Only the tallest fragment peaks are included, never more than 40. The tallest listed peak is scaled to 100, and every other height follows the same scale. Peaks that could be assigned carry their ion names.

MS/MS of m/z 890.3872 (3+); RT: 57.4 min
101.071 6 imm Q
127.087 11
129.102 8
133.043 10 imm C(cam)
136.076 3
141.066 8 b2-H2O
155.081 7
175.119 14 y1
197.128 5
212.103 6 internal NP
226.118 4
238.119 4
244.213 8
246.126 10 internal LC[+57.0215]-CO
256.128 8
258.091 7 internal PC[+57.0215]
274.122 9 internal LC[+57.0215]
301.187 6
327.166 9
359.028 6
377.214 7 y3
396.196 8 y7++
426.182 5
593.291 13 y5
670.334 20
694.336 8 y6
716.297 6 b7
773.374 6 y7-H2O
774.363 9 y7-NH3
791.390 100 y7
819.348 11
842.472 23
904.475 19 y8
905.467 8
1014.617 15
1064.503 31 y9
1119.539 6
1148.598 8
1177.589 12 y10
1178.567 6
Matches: {"GTNPC[+57.0215]SVNNGDC[+57.0215]SQLC[+57.0215]LPTSETTR isolated at M+1": "highly likely, 90%"}
Modified residues: carbamidomethylation on C5, carbamidomethylation on C12 and carbamidomethylation on C16
Theoretical neutral mass: 2667.1323 Da
Bonds covered: 9 of 23
Neutral mass: 2668.140 Da (M+1 peak)
Residues whose order the peaks leave open: G1-V7, N8-Q14, S20-E21

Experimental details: Organism of origin: Homo sapiens. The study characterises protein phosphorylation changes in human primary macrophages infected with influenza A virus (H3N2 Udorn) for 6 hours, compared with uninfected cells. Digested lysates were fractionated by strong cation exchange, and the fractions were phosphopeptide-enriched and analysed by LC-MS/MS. Conditions of this sample: material: primary macrophages; treatment: uninfected; time: 6 h; extract: phosphopeptide enrichment (iron affinity); method: Q Exactive positive DDA top10 HCD, 110 min gradient. Enzymatic digestion was performed using trypsin. Fragmented by HCD.